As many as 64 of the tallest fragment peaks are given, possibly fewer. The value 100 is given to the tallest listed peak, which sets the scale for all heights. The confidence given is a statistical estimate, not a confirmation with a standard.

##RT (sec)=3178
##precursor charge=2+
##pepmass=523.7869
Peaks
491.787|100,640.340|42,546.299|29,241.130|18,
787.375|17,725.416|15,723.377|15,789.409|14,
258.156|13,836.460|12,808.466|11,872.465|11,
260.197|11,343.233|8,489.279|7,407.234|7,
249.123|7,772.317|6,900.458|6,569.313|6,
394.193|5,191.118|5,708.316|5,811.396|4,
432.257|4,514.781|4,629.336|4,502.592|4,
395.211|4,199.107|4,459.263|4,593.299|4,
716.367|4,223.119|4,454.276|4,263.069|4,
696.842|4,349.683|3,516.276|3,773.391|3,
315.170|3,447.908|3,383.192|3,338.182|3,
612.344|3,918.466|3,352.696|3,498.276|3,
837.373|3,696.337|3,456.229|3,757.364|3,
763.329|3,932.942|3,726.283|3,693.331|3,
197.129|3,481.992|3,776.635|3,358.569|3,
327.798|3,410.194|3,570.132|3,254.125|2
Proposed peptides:
1. TRPVADM(ox)LK [confident, 99%]
Chemical formula: C44H79N13O14S; Bond coverage: 5 of 8; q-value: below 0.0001; Protein's organism: Chlorobaculum tepidum; Measured neutral mass: 1045.559 Da; Stretches of unproven order: T1-R2, P3-V4, A5-D6
Fragment matches: y2 (260.20) | y3 (407.23) | y5 (593.30) | y7 (789.41) | y7^2 (395.21) | b2 (258.16) | b4 (454.28) | b6 (640.34) | b7 (787.38) | b7^2 (394.19) | b8 (900.46) | y3-64 (343.23) | y7-64 (725.42) | b2-17 (241.13) | b3-17 (338.18) | b7-64 (723.38) | b8-64 (836.46) | a6 (612.34) | a8 (872.47) | prec-64^2 (491.79) | prec-18^2 (514.78) | internal PVAD (383.19)

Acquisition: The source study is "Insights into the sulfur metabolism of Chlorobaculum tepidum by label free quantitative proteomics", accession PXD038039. The sample analysed here came from Chlorobaculum tepidum TLS. Sample conditions: material: whole cell lysate; time: 40 hours post incubation. The digesting enzyme was trypsin. Acquired with HCD fragmentation.